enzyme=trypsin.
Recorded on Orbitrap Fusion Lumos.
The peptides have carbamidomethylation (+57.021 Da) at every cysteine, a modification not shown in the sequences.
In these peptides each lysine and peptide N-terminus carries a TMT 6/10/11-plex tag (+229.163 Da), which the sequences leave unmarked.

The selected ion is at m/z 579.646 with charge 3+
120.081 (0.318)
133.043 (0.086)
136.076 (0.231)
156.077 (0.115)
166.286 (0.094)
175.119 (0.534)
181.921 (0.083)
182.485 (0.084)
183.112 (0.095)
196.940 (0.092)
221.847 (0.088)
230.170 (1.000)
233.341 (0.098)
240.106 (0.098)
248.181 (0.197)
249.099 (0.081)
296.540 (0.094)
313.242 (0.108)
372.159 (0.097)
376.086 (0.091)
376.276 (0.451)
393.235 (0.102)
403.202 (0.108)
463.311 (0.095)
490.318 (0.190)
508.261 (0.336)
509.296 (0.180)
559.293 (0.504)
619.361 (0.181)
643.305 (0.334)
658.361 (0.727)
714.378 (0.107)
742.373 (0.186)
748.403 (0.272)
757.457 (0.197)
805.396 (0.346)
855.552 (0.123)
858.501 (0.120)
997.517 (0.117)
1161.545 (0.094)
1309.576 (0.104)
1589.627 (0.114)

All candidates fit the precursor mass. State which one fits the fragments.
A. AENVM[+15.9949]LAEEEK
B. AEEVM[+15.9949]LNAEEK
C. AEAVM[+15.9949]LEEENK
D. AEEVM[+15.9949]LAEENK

Choose D, AEEVM[+15.9949]LAEENK.

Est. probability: 99%
Peaks accounted for: 376.276 (y1+), 490.318 (y2+), 619.361 (y3+), 748.403 (y4+), 559.293 (b3+), 658.361 (b4+), 805.396 (b5+), 230.170 (intact tag)